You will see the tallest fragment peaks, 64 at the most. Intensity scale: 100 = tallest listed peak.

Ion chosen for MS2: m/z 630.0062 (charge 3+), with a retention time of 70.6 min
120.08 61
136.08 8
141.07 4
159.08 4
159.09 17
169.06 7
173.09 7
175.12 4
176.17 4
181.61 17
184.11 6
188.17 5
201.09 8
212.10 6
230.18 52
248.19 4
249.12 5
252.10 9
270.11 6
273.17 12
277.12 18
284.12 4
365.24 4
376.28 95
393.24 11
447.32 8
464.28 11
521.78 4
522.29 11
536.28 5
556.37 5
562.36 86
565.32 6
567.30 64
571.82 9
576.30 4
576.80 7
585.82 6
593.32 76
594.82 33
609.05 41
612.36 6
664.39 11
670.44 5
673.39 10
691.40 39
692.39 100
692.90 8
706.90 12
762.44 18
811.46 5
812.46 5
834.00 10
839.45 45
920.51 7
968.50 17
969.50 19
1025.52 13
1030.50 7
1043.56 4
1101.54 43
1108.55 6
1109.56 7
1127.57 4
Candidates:
  (+229.16)-YAEVFEGTAEWK(+229.16), 99%
Formula: C83[13C]8H132N16[15N]2O25
Explained intensity: 62%
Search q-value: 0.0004
Protein: Aconitate hydratase A (acnA, P25516)
Location: 610-621
Precursor neutral mass: 1886.997 Da
Matched peaks:
120.08 61 imm F
136.08 8 imm Y
141.07 4 internal-GT-H2O
159.08 4 internal-GT
159.09 17 imm W
169.06 7 ?
173.09 7 internal-TA
175.12 4 ?
176.17 4 ?
181.61 17 ?
184.11 6 ?
188.17 5 ?
201.09 8 internal-AE
212.10 6 ?
230.18 52 ?
248.19 4 ?
249.12 5 ?
252.10 9 ?
270.11 6 ?
273.17 12 y2-NH3^2
277.12 18 ?
284.12 4 ?
365.24 4 a1
376.28 95 y1
393.24 11 b1
447.32 8 ?
464.28 11 b2
521.78 4 ?
522.29 11 ?
536.28 5 ?
556.37 5 ?
562.36 86 y2
565.32 6 a3
567.30 64 ?
571.82 9 ?
576.30 4 ?
576.80 7 ?
585.82 6 ?
593.32 76 b3
594.82 33 ?
609.05 41 ?
612.36 6 ?
664.39 11 a4
670.44 5 ?
673.39 10 y3-H2O
691.40 39 y3
692.39 100 b4
692.90 8 ?
706.90 12 ?
762.44 18 y4
811.46 5 a5
812.46 5 a5+i
834.00 10 ?
839.45 45 b5
920.51 7 y6
968.50 17 b6
969.50 19 b6+i
1025.52 13 b7
1030.50 7 ?
1043.56 4 ?
1101.54 43 ?
1108.55 6 b8-H2O
1109.56 7 b8-H2O+i
1127.57 4 ?

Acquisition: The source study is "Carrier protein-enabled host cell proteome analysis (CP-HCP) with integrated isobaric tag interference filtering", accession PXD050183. The sample was taken from Escherichia coli. Experimental condition: strain: DH5-alpha; material: cell lysate digest; medium: LB broth. enzyme=trypsin. Acquisition details: instrument Orbitrap Fusion, fragmentation HCD.